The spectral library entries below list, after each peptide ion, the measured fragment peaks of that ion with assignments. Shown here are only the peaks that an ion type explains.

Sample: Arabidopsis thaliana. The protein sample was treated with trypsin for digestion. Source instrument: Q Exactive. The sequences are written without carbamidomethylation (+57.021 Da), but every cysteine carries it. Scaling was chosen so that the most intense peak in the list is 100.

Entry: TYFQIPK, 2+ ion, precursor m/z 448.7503
120.082 [47] immonium F
129.103 [25] y(1)-18
130.087 [15] y(1)-17
136.077 [35] immonium Y
147.114 [22] y(1)
226.156 [10] y(2)-18
237.125 [100] a(2)
244.167 [63] y(2)
265.120 [9] b(2)
276.136 [41] internal FQ
357.251 [10] y(3)
389.221 [6] internal FQI
439.202 [6] internal YFQ
632.380 [29] y(5)
ID confidence: confident

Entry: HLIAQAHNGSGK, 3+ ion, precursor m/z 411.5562
129.103 [100] y(1)-18
130.087 [63] y(1)-17
147.114 [60] y(1)
204.135 [32] y(2)
223.157 [75] a(2)
251.151 [79] b(2)
300.148 [19] y(6)^2
348.189 [20] y(4)
364.234 [11] b(3)
434.226 [29] b(8)-18^2
435.275 [10] b(4)
462.234 [36] y(5)
599.291 [19] y(6)
634.366 [11] b(6)
670.322 [19] y(7)
869.422 [22] y(9)
ID confidence: confident

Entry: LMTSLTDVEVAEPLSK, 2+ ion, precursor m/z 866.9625
129.103 [56] y(1)-18
130.087 [22] y(1)-17
147.114 [28] y(1)
171.114 [8] internal VA
173.130 [30] internal SL-28
183.150 [14] internal PL-28
187.145 [20] internal LT-28
197.129 [9] internal LT-18
201.125 [30] internal SL
211.145 [9] internal PL
215.141 [18] internal LT
217.138 [40] a(2)
227.103 [10] internal EP
234.145 [24] y(2)
245.132 [32] b(2)
415.206 [11] b(4)-18
444.283 [100] y(4)
644.364 [10] y(6)
872.476 [40] y(8)
971.530 [9] y(9)
1086.560 [27] y(10)
1187.627 [40] y(11)
1387.713 [8] y(13)
1488.777 [12] y(14)
1489.787 [12] y(14) isotope
ID confidence: confident

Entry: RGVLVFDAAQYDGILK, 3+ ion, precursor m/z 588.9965
120.082 [100] immonium F
129.103 [54] y(1)-18
130.087 [23] y(1)-17
136.077 [35] immonium Y
147.114 [58] y(1)
260.198 [62] y(2)
362.174 [14] internal VFD
373.282 [28] y(3)
426.286 [18] b(4)
430.303 [15] y(4)
525.354 [42] b(5)
708.399 [24] y(6)
787.451 [59] b(7)
819.437 [14] y(7)-17
858.492 [20] b(8)
ID confidence: confident